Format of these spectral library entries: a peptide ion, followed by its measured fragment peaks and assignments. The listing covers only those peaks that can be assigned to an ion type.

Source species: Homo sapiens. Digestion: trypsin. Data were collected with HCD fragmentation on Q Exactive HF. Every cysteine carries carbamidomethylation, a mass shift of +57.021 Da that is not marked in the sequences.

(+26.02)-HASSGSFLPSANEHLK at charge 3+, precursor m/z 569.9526
120.080|100% Imm-F
129.102|76% y1-H2O
130.086|28% y1-NH3
147.112|33% y1
164.081|7% b1
235.119|26% b2
466.203|7% b5
535.224|28% b6-H2O
553.236|28% b6
636.271|13% internal PSANEH
672.308|19% a7
682.292|19% b7-H2O
700.303|14% b7
798.408|18% y7
895.463|33% y8
Match confidence: probable

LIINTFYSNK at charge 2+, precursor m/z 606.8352
120.080|29% Imm-F
129.102|20% y1-H2O
130.086|4% y1-NH3
136.075|9% Imm-Y
147.112|8% y1
198.087|4% internal NT-H2O
199.180|100% a2
200.139|2% internal IN-CO
216.097|10% internal NT
221.128|4% internal TF-CO
227.175|31% b2
228.134|11% internal IN
244.129|4% y2-NH3
249.123|16% internal TF
251.102|2% internal YS
261.155|11% y2
283.144|5% internal FY-CO
311.138|3% internal FY
311.171|8% internal INT-H2O
329.181|11% internal INT
331.160|4% y3-NH3
345.155|5% internal NTF-H2O
348.187|22% y3
363.165|7% internal NTF
412.186|2% internal TFY
493.239|2% y4-H2O
494.223|2% y4-NH3
511.249|21% y4
526.229|3% internal NTFY
658.317|9% y5
741.356|2% y6-H2O
759.364|9% y6
855.398|3% y7-H2O
856.381|5% y7-NH3
873.407|13% y7
969.467|3% y8-NH3
986.491|12% y8
Match confidence: confident

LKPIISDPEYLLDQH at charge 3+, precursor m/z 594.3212
136.075|100% Imm-Y
156.076|72% y1
225.160|3% b2-NH3
242.186|8% b2
248.114|7% y4-NH3²⁺
266.124|10% y2-H2O
267.108|33% y2-NH3
284.135|16% y2
324.227|10% internal PII
357.176|5% internal LDQ
382.135|4% y3-NH3
390.165|10% internal PEY
399.161|18% y3
411.259|7% internal PIIS
452.322|6% b4
512.245|26% y4
526.285|26% internal PIISD
625.329|18% y5
767.465|12% b7
788.390|6% y6
993.562|4% b9
994.564|5% b9 13C
Match confidence: confident